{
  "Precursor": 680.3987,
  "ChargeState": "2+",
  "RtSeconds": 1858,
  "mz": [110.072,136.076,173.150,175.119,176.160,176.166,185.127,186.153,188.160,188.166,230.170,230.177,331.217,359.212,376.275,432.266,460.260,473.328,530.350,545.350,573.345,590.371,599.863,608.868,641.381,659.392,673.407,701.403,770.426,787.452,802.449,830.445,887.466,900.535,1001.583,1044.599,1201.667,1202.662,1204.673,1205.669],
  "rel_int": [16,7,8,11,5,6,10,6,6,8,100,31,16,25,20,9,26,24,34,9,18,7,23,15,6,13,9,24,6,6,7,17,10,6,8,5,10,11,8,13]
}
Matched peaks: {"376.275": "y1 +K(tmt)", "473.328": "y2 +P", "530.350": "y3 +G", "659.392": "y4 +E", "787.452": "y5 +Q", "900.535": "y6 +L", "1001.583": "y7 +T", "359.212": "b1 +(tmt)-E", "460.260": "b2 +T", "573.345": "b3 +L", "701.403": "b4 +Q", "830.445": "b5 +E", "887.466": "b6 +G", "641.381": "y4-H2O", "770.426": "y5-NH3", "331.217": "a1", "432.266": "a2", "545.350": "a3", "673.407": "a4", "802.449": "a5", "230.170": "tag ion"}
Ranked matches:
1) (tmt)-ETLQEGPK(tmt): 99%
PTMs: a TMT 6/10/11-plex tag on the N-terminus and a TMT 6/10/11-plex tag on K8
Matched intensity: 65%
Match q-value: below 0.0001
Protein: DNA excision repair protein ERCC-6-like (ERCC6L, Q2NKX8)
Position in protein: 846-853
Taxon: Homo sapiens

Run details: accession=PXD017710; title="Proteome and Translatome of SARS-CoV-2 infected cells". The sample originates from Homo sapiens. Conditions of this sample: run type: fraction series; material: cells; fraction: 2. Enzyme used for proteolysis: trypsin. These are HCD spectra acquired on Q Exactive HF.